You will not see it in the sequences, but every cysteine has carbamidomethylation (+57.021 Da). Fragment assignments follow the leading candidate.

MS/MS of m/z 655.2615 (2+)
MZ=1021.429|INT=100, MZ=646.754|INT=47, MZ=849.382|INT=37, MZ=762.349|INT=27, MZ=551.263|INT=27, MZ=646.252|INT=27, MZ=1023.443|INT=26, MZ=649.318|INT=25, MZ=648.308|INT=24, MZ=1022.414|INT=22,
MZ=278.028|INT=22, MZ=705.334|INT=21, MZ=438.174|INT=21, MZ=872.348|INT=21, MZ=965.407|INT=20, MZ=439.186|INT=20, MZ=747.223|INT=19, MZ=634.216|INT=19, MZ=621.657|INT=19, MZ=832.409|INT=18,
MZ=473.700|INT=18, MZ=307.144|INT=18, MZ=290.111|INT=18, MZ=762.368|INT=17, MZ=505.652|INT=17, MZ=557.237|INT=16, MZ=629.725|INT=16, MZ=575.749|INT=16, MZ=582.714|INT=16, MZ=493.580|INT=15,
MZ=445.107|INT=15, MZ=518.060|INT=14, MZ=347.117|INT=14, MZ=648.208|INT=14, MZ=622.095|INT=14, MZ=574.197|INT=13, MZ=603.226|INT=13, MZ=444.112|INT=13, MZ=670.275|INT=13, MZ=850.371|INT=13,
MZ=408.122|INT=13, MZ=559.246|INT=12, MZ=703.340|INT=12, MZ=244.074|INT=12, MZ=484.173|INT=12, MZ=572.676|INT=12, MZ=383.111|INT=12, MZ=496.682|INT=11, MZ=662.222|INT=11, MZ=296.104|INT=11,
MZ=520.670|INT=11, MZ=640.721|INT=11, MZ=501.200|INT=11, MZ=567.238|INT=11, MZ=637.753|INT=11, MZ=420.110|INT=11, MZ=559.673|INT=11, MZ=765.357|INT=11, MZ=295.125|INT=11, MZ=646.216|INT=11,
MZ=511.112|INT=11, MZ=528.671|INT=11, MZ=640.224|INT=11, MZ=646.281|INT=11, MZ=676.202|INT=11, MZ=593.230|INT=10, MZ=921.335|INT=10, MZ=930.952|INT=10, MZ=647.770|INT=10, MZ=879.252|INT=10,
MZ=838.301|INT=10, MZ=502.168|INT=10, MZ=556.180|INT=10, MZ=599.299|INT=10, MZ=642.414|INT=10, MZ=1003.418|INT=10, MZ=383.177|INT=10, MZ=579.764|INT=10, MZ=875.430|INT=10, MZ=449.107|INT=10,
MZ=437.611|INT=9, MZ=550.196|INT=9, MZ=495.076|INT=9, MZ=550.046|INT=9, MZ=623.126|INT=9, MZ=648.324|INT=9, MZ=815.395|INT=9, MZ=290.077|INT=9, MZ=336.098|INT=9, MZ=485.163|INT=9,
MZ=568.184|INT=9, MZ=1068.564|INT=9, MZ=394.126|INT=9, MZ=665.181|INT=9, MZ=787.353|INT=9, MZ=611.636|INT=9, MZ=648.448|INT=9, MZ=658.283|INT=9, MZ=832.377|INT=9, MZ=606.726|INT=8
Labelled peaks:
y2+ +CK	307.14
y3+ +M	438.17
y4+ +L	551.26
y5+ +P	648.32
y6+ +G	705.33
y7+ +G	762.37
y8+ +S	849.38
y10+ +GD	1021.43
b7+	662.22
b9+ +PL	872.35
y2-NH3+	290.11
y8-NH3+	832.38
y9-H2O++	473.70
y10-H2O+	1003.42
b4-NH3+	444.11
a7+	634.22
precursor-H2O++	646.25
precursor-NH3++	646.75
Leading candidate: CQGDSGGPLMCK (very high)
Theoretical neutral mass: 1308.5261 Da | Precursor error: -13.5 ppm | Matched intensity: 30% | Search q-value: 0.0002 | Precursor neutral mass: 1308.508 Da | Specificity: one end was not made by the enzyme | Order not fixed by the main ion series: C1-Q2, G3-D4, C11-K12

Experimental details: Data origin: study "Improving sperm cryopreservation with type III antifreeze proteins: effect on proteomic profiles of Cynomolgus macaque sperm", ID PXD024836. Recorded for this sample: organism: Macaca fascicularis; material: sperm. Proteins were proteolysed with trypsin. Note that the instrument was timsTOF Pro.